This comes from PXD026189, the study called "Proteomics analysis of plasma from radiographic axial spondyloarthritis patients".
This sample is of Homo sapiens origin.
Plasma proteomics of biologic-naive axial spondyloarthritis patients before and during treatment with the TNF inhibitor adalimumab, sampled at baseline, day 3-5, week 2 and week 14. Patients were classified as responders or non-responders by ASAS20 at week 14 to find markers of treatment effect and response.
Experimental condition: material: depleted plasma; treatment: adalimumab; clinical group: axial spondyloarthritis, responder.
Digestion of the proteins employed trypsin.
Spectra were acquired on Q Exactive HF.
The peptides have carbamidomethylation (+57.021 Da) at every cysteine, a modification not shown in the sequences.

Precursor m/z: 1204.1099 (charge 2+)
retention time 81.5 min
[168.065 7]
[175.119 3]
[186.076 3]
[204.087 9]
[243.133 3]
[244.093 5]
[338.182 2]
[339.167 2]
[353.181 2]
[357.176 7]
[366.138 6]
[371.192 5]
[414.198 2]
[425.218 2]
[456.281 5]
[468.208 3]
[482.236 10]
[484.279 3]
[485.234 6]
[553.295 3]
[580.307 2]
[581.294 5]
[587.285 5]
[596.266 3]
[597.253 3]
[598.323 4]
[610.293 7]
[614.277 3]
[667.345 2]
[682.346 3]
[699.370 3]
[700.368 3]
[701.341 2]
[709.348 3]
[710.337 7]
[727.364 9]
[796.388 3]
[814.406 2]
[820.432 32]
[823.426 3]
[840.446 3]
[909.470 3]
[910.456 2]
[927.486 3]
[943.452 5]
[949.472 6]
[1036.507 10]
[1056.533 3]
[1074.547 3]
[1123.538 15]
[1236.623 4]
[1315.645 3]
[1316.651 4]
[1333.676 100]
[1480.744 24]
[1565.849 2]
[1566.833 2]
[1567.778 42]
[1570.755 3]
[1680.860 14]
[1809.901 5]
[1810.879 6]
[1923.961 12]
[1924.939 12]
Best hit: LEAGINQ[Deamidated]LSFPLSSEPIQGSYR
Match probability: 99%
Modifications: deamidation on Q7
Formula: C107H167N27O36
Calculated monoisotopic mass: 2406.2067 Da
Precursor error: -0.6 ppm
Cleavages seen: 18 of 21
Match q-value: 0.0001
Protein match: Pregnancy zone protein (PZP, P20742)
Location: 182-203
Protein's organism: Homo sapiens
Observed mass: 2406.205 Da
What each peak is:
175.119	y1
243.133	b2
244.093	int NQ[Deamidated]
338.182	y2
353.181	b4-H2O
357.176	int INQ[Deamidated]
371.192	b4
414.198	int GINQ[Deamidated]
425.218	y3
456.281	a5
482.236	y4
484.279	b5
580.307	b6-H2O
581.294	b6-NH3
598.323	b6
610.293	y5
667.345	y12++
699.370	a7
709.348	b7-H2O
710.337	b7-NH3
727.364	b7
820.432	y7
823.426	b8-NH3
840.446	b8
909.470	b9-H2O
910.456	b9-NH3
927.486	b9
949.472	y8
1036.507	y9
1056.533	b10-H2O
1074.547	b10
1123.538	y10
1236.623	y11
1316.651	y12-NH3
1333.676	y12
1480.744	y13
1567.778	y14
1570.755	b15-NH3
1680.860	y15
1809.901	y16
1923.961	y17